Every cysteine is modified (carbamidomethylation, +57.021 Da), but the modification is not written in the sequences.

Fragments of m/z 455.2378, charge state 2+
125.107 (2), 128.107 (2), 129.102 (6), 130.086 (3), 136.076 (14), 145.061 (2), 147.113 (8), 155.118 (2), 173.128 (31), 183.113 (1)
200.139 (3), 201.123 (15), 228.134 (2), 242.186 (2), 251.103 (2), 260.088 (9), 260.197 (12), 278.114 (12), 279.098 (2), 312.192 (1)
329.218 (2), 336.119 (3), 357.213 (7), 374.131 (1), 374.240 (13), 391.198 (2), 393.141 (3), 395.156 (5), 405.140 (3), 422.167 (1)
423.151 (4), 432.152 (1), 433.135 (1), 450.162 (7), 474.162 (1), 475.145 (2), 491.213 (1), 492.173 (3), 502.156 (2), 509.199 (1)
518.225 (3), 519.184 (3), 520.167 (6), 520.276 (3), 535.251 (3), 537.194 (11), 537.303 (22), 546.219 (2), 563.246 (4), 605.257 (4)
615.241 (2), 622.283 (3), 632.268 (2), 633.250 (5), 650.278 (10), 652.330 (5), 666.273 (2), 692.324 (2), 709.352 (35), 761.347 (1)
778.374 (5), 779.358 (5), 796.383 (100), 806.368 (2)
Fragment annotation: y7 (796.383), y6 (709.352), a2 (173.128), y4 (537.303), b2 (201.123), imm(Y) (136.076), y3 (374.240), y2 (260.197), internal YN (278.114), b6 (650.278), internal SGD (260.088), y1 (147.113), y3-NH3 (357.213), internal GDYN (450.162), y1-H2O (129.102), y7-H2O (778.374), y7-NH3 (779.358), y5 (652.330), b6-NH3 (633.250), internal SGDY (423.151), internal GDY (336.119), y1-NH3 (130.086), a6 (622.283), b5-H2O (518.225), internal NL-CO (200.139), internal DYN (393.141), y4-NH3 (520.276), internal NL (228.134), b6-H2O (632.268), internal SG (145.061), internal YNL (391.198), internal DY (279.098), y6-NH3 (692.324), y2-H2O (242.186), internal DY-CO (251.103), b2-H2O (183.113)
Leading candidate: ISGDYNLK (0.99)
Elemental formula: C40H64N10O14
Calculated monoisotopic mass: 908.4603 Da
Mass error: +0.8 ppm
Intensity explained: 84%
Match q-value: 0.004
Species: Mus musculus
Precursor neutral mass: 908.461 Da
Peptide ends: one end was not made by the enzyme

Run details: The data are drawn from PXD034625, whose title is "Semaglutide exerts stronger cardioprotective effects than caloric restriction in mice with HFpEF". The sample derives from Mus musculus. Sample conditions: material: blood plasma. The proteins were cleaved with trypsin. The method of fragmentation was HCD.